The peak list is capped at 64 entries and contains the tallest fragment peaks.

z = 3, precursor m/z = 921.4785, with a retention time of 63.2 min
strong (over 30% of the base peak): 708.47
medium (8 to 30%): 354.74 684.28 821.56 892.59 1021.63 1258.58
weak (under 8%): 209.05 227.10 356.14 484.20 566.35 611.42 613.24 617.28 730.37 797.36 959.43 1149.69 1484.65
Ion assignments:
internal-PE: 227.10
y6++: 354.74
internal-PEE: 356.14
internal-PEEQ: 484.20
y10-H2O++: 566.35
y5+: 611.42
internal-PEEQE: 613.24
b6+: 617.28
internal-PEEQEA: 684.28
y6+: 708.47
b7+: 730.37
y7+: 821.56
y8+: 892.59
b9+: 959.43
y9+: 1021.63
y10+: 1149.69
b12+: 1258.58
Possible identities:
#1 SNKDATINDIDAPEEQEAIPPLLLR (0.90)
Mods: none
Chemical formula: C119H196N32O43
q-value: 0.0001
Taxon: Saccharomyces cerevisiae
Precursor neutral mass: 2761.414 Da

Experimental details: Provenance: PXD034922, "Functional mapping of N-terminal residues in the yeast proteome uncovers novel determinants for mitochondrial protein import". The sample is from Saccharomyces cerevisiae. Digestion protease: trypsin. Spectra were acquired by HCD fragmentation; the instrument was Q Exactive.